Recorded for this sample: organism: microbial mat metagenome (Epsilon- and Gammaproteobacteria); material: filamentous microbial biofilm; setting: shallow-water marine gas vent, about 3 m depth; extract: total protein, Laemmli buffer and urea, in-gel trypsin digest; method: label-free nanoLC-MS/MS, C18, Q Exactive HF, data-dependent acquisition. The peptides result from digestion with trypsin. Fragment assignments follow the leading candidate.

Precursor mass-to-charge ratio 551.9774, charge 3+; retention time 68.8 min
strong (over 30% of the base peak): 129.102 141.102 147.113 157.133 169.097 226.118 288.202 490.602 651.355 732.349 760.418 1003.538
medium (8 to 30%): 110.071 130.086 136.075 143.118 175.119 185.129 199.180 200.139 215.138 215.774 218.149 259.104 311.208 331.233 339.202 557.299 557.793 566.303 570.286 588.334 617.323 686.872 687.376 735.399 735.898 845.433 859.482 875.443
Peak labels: -
Candidates, best first: not identified